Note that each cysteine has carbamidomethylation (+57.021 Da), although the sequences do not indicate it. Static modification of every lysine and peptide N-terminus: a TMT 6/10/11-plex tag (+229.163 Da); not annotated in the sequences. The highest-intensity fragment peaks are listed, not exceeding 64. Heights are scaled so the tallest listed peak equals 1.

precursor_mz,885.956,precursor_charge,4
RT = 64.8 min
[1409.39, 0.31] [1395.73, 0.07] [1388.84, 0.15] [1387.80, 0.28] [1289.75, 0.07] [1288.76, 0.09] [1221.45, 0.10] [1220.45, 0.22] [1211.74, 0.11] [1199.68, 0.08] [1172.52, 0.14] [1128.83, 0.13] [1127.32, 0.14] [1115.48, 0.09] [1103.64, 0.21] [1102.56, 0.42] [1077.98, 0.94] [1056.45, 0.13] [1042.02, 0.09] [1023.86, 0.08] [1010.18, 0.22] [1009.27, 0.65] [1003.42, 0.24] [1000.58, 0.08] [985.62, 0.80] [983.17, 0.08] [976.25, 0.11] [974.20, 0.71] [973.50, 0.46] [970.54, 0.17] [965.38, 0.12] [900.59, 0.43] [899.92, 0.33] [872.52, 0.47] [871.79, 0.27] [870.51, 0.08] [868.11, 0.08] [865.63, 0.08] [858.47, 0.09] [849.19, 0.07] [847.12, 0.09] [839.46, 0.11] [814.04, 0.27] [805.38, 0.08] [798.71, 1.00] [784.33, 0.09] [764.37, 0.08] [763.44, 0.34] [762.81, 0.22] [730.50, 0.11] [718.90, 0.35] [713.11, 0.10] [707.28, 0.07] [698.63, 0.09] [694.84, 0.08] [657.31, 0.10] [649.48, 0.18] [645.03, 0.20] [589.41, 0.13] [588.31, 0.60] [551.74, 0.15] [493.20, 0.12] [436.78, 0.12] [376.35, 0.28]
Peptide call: NEDSQSIVWVHAFPELFLSCLNHPDK - 99%
PTMs: only the fixed ones | Chemical formula: C155[13C]8H244N38[15N]2O46S | Theoretical neutral mass: 3539.7913 Da | Matched intensity: 58% | Backbone bonds with an ion: 13 of 25 | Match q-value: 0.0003 | Protein: Ataxin-10 (ATXN10, Q9UBB4) | Position in protein: 146-171 | Measured neutral mass: 3539.795 Da
Marked peaks:
b12(2+): 798.71
y16(2+): 1077.98
y15(2+): 1009.27
y3 or b3: 588.31
y14(2+): 973.50
b8: 1102.56
y16(3+): 718.90
y13(2+): 899.92
y1: 376.35
b10: 1387.80
y18(3+): 814.04
b13(2+): 871.79
b7: 1003.42
b11(2+): 762.81
y18(2+): 1220.45
b8 13C: 1103.64
b9(2+): 645.03
y14(3+): 649.48
b10 13C: 1388.84
y17(2+): 1127.32
y10(2+): 730.50
y5: 839.46
b4-18 or y9(2+): 657.31
b16(2+): 1042.02
b9: 1288.76
y19(3+): 847.12
b17(2+): 1115.48
y24(3+): 1023.86
y8: 1199.68
y4-18: 707.28
b9 13C: 1289.75

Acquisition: Organism: Homo sapiens. Experimental condition: material: cell line lysate. Enzymatic digestion was performed using trypsin. Measured on Orbitrap Fusion (CID). Low-resolution MS/MS; allow 0.5 m/z on fragment masses.